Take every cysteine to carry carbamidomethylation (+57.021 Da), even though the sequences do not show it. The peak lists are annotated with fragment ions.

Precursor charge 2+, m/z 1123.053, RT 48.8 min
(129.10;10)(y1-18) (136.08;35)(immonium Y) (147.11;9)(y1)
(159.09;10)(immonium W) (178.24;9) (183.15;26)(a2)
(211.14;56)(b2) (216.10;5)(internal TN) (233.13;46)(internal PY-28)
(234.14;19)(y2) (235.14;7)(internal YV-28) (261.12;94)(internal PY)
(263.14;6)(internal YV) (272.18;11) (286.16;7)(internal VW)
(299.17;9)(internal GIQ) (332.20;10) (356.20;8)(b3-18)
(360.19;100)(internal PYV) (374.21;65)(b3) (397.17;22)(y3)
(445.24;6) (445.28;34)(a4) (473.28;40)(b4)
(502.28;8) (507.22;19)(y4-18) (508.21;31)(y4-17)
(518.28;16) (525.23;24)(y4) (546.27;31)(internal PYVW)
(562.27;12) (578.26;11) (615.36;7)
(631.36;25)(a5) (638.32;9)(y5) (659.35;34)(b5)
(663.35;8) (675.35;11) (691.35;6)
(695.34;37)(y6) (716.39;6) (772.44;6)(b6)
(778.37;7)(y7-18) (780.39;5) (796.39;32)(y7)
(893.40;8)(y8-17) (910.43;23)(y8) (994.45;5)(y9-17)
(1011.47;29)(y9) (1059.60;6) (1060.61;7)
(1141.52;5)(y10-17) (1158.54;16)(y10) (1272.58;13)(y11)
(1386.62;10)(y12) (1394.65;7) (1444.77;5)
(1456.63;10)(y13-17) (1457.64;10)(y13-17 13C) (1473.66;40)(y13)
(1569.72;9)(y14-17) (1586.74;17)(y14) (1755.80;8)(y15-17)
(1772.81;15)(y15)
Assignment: IPYVWISNNFTNTGIQM(+31.99)SK
Match probability: 0.90
Not ruled out: nothing close
Formula: C101H153N25O31S | Calculated mass: 2244.0885 Da | Share of listed intensity explained: 88% | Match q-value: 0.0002 | Observed mass: 2244.091 Da | Stretches of unproven order: I1-P2

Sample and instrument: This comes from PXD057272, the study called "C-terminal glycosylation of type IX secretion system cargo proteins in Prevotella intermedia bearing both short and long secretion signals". Taxon: Prevotella intermedia ATCC 25611 = DSM 20706. Recorded for this sample: strain: ATCC 25611; medium: brain-heart infusion and tryptic soy broth with hemin, vitamin K and cysteine; time: 24 h growth. Proteins were subjected to digestion with trypsin. Instrument of acquisition: Orbitrap Fusion Lumos.